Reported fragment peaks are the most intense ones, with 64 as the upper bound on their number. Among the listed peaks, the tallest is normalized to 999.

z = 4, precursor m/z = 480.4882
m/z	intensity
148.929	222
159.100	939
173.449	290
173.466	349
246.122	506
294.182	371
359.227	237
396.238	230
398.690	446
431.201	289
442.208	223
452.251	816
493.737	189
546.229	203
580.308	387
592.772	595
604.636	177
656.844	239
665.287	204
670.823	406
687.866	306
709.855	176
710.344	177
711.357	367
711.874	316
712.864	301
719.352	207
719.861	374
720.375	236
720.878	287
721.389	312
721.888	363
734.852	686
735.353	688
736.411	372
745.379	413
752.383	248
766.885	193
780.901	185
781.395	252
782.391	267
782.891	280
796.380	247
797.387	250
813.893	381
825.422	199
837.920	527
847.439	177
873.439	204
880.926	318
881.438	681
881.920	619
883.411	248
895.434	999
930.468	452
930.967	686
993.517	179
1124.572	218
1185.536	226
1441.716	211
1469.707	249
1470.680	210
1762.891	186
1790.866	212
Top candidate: YLSAQREATSLHDANDK
Match probability: 0.99
Modified residues: none; Share of listed intensity explained: 45%; Bonds covered: 11 of 16; Protein's organism: Mus musculus; Observed mass: 1917.924 Da; Order not shown by the fragments: Y1-L2, S3-A4, E7-T9, L11-H12
Peak identities:
148.929	222	?
159.100	939	?
173.449	290	?
173.466	349	?
246.122	506	z2
294.182	371	c2
359.227	237	?
396.238	230	?
398.690	446	z7^2
431.201	289	z4
442.208	223	z8^2
452.251	816	c4
493.737	189	?
546.229	203	z5
580.308	387	c5
592.772	595	z11^2
604.636	177	?
656.844	239	?
665.287	204	?
670.823	406	z12^2
687.866	306	c12^2
709.855	176	?
710.344	177	?
711.357	367	?
711.874	316	?
712.864	301	?
719.352	207	?
719.861	374	?
720.375	236	?
720.878	287	?
721.389	312	?
721.888	363	?
734.852	686	z13^2
735.353	688	z13^2 isotope
736.411	372	c6
745.379	413	c13^2
752.383	248	?
766.885	193	?
780.901	185	c14^2
781.395	252	?
782.391	267	?
782.891	280	?
796.380	247	z7
797.387	250	z7+1
813.893	381	z15^2
825.422	199	?
837.920	527	c15^2
847.439	177	?
873.439	204	?
880.926	318	?
881.438	681	?
881.920	619	?
883.411	248	z8
895.434	999	c16^2
930.468	452	?
930.967	686	?
993.517	179	?
1124.572	218	c10
1185.536	226	?
1441.716	211	?
1469.707	249	z13+1
1470.680	210	?
1762.891	186	?
1790.866	212	?

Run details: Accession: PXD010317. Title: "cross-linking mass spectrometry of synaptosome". Species sampled: Mus musculus. Sample details: run type: fraction series; strain: C57BL/6; material: cerebellum; extract: synaptosome fraction; treatment: DSSO cross-linking; fraction: SCX fraction 19. Digestion of the proteins employed trypsin. The instrument in this experiment was LTQ Orbitrap Elite; ions were fragmented by ETD.